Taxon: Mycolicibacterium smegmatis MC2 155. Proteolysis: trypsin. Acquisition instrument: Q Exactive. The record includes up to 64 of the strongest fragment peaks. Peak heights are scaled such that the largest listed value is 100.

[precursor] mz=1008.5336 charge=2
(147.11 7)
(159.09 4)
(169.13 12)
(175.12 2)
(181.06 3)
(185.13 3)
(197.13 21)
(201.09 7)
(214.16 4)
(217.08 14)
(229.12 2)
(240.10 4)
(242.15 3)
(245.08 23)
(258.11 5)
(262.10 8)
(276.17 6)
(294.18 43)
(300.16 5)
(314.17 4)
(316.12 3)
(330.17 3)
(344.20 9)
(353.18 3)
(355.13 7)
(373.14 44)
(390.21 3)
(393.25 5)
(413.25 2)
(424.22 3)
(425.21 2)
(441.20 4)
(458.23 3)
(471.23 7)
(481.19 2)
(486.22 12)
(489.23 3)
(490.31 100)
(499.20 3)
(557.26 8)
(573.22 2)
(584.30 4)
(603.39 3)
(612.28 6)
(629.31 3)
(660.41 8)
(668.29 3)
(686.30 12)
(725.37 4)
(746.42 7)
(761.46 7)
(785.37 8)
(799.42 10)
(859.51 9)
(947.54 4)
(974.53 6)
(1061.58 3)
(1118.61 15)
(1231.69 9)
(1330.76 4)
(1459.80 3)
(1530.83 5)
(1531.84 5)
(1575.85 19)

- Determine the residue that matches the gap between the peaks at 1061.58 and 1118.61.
  The step is 57.03; glycine (G) has residue mass 57.02 and matches it.

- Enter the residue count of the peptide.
  Residues: 18.

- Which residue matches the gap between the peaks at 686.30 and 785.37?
  Measured gap 99.07 versus residue mass 99.07: a match to valine (V).

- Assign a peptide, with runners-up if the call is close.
  DEQIAEVLGNWTGIPVFK - 99%

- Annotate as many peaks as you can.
  147.11 = y1, 159.09 = immonium W, 169.13 = PV-CO internal, 185.13 = IA internal, 197.13 = PV internal, 201.09 = AE internal, 214.16 = QI-CO internal, 217.08 = a2, 229.12 = EV internal, 240.10 = EQ-H2O internal, 242.15 = QI internal, 245.08 = b2, 258.11 = EQ internal, 276.17 = y2-H2O, 294.18 = y2, 300.16 = AEV internal, 314.17 = IAE internal, 344.20 = PVF internal, 355.13 = b3-H2O, 373.14 = b3, 393.25 = y3, 458.23 = a4, 486.22 = b4, 490.31 = y4, 557.26 = b5, 603.39 = y5, 660.41 = y6, 668.29 = b6-H2O, 686.30 = b6, 761.46 = y7, 785.37 = b7, 947.54 = y8, 1061.58 = y9, 1118.61 = y10, 1231.69 = y11, 1330.76 = y12, 1459.80 = y13, 1530.83 = y14, 1531.84 = y14 iso1

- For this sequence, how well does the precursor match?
  theoretical_mz=1008.5255; error=+8.1 ppm.

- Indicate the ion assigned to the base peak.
  The peak at m/z 490.31 comes from y4, that is, the last 4 residues (PVFK), charge 1+.

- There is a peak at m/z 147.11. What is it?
  m/z 147.11 = y1; the last residue (K), charge 1+.

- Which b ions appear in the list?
  b2, b3, b4, b5, b6 and b7.